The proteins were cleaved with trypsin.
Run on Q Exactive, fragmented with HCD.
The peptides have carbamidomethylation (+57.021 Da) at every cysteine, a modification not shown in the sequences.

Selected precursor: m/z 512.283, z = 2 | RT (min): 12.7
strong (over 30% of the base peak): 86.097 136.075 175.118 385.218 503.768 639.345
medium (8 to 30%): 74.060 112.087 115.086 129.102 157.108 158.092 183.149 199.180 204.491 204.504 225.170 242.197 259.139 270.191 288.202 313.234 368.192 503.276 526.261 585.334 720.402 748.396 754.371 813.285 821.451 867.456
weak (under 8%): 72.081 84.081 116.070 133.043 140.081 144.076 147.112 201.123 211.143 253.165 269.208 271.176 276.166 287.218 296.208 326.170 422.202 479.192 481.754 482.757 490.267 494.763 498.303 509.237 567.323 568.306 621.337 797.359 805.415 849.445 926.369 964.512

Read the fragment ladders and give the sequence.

The neutral mass is 1022.551 Da for the 2+ precursor at m/z 512.283.

y ions: C-terminus first, starting mass water plus a proton (19.018):
y1 175.118: +156.100 = R
y2 276.166: +101.048 = T
y4 526.261: +250.095 = a mass that would fit S + Y
y5 639.345: +113.084 = L/I
y6 754.371: +115.026 = tentatively D
y7 867.456: +113.085 = L/I
From: last y ion; to: whole peptide (MH+); difference: 156.10 = R

Stepping through the b ions from the N-terminus, beginning from a proton (1.007):
b2 270.191: +269.184 = a mass that would fit L/I + R
b3 385.218: +115.027 = tentatively D
b4 498.303: +113.085 = L/I
b5 585.334: +87.031 = S
b6 748.396: +163.062 = Y
b7 849.445: +101.049 = T
Last b ion to whole peptide (MH+, less water): 156.10 = R

From these steps alone: RL<gap 115.027>LSYTR. Any L could be I.

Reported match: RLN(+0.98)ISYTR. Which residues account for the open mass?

N(+0.98) accounts for the 115.027 gap (calc. 115.027).
Total: 1022.551 Da calculated, 1022.551 Da from the precursor.

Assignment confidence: high
Peak annotations: [(385.218, "b3"), (639.345, "y5"), (503.768, "parent-17(2+)"), (175.118, "y1"), (86.097, "imm L/I"), (136.075, "imm Y"), (754.371, "y6"), (112.087, "imm R-17"), (158.092, "y1-17"), (368.192, "b3-17"), (259.139, "y2-17"), (157.108, "y1-18"), (867.456, "y7"), (585.334, "b5"), (270.191, "b2"), (748.396, "b6"), (74.060, "imm T"), (720.402, "a6"), (503.276, "parent-18(2+)"), (242.197, "a2"), (526.261, "y4"), (821.451, "a7"), (201.123, "int IS"), (498.303, "b4"), (849.445, "b7"), (422.202, "y3-17"), (567.323, "b5-18"), (253.165, "b2-17"), (621.337, "y5-18"), (568.306, "b5-17"), (276.166, "y2"), (509.237, "y4-17")]